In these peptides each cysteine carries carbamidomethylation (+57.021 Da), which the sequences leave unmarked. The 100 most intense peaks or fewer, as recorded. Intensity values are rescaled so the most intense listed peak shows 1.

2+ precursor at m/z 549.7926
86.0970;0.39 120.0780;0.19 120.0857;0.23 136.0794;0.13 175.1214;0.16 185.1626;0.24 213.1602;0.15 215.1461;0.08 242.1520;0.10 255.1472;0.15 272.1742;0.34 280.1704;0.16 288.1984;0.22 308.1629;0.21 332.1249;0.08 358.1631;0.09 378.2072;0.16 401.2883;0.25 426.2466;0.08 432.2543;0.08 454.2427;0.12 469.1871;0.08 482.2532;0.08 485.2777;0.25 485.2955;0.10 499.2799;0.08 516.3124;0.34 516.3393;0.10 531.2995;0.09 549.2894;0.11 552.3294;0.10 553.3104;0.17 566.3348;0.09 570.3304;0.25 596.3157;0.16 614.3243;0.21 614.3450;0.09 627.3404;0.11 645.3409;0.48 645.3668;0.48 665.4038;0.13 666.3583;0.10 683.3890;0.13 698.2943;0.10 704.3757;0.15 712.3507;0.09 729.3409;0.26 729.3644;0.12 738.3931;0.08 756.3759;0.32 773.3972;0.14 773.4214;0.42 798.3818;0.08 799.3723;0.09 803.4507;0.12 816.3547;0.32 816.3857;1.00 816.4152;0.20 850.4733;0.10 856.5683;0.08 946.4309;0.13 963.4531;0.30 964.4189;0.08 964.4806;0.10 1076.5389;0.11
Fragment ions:
y1 +R	175.1214
y2 +L	288.1984
y3 +L	401.2883
y4 +D	516.3124
y5 +E	645.3668
y6 +Q	773.4214
b6	698.2943
y4-NH3	499.2799
y5-H2O	627.3404
y6-NH3	756.3759
y6-H2O^2+	378.2072
y8-H2O^2+	485.2777
b3-H2O	308.1629
int EDL	358.1631
L/I immonium	86.0970
Plausible peptides:
* [Gln->pyro-Glu]-QTLQEDLLR: near certain
Precursor mass error: -0.9 ppm | Share of listed intensity explained: 31% | Cleavages seen: 6 of 8 | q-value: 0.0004 | Protein match: DNA mismatch repair protein Msh2 (MSH2, P43246) | Protein's organism: Homo sapiens

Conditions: Organism of origin: Homo sapiens. Sample conditions: material: induced pluripotent stem cells; strain: 32R1-P32. Proteolysis: trypsin. The instrument in this experiment was TripleTOF 5600.